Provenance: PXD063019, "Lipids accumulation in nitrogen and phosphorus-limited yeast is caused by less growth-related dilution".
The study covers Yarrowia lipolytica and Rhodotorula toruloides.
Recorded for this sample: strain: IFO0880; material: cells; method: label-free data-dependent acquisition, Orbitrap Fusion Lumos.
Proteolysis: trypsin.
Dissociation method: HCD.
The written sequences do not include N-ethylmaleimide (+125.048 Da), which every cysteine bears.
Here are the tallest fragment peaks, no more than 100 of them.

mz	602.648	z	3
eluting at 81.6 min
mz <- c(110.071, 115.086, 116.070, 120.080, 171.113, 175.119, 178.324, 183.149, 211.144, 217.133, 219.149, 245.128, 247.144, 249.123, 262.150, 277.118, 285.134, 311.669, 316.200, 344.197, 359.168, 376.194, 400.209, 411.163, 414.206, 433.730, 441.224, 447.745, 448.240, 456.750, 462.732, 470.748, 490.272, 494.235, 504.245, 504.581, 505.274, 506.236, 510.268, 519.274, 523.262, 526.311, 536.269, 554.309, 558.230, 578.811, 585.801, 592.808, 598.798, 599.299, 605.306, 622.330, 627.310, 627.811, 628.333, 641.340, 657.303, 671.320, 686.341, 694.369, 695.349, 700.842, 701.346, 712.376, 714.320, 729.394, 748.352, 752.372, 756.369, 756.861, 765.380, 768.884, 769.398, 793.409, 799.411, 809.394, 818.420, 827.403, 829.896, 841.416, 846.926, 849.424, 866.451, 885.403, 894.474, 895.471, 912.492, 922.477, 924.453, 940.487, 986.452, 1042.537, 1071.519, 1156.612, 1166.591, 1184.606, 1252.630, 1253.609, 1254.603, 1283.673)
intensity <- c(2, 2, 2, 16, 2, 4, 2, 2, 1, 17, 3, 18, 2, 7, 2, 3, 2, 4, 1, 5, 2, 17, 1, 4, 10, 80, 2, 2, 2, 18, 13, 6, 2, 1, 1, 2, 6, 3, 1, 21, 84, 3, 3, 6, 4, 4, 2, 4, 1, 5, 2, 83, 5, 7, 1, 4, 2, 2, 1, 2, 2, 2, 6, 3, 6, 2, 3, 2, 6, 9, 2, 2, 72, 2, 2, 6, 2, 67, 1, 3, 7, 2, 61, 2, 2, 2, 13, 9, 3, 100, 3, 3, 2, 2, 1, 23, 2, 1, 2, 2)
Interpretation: LGVFHSADLPFVFNSR
Confidence: 99%
Calculated monoisotopic mass: 1804.9261 Da
Bonds covered: 15 of 15
Matched peaks: 940.487 [b9]; 523.262 [y4]; 622.330 [y5]; 433.730 [y7++]; 769.398 [y6]; 827.403 [b8]; 866.451 [y7]; 1184.606 [b11]; 519.274 [b10++]; 245.128 [PF internal]; 217.133 [PF-CO internal]; 376.194 [y3]; 120.080 [immonium F]; 912.492 [a9]; 414.206 [b8++]; 922.477 [b9-H2O]; 846.926 [y15++]; 809.394 [b8-H2O]; 470.748 [b9++]; 554.309 [b5]; 344.197 [PFV internal]; 592.808 [b11++]; 175.119 [y1]; 411.163 [HSAD internal]; 311.669 [y5++]; 641.340 [b6]; 712.376 [b7]; 506.236 [y4-NH3]; 219.149 [VF-CO internal]; 526.311 [a5]; 359.168 [y3-NH3]; 1283.673 [b12]; 110.071 [immonium H]; 183.149 [LP-CO internal]; 262.150 [y2]; 695.349 [y12++]; 605.306 [y5-NH3]; 799.411 [a8]; 1156.612 [a11]; 247.144 [VF internal]; 285.134 [FH internal]; 768.884 [y13++]; 1252.630 [y11]; 752.372 [y6-NH3]; 694.369 [b7-H2O]; 490.272 [y8++]; 818.420 [y14++]; 441.224 [GVFH internal]; 171.113 [b2]; 849.424 [y7-NH3]; 1166.591 [b11-H2O]; 686.341 [y12-H2O++]; 510.268 [b10-H2O++]; 211.144 [LP internal]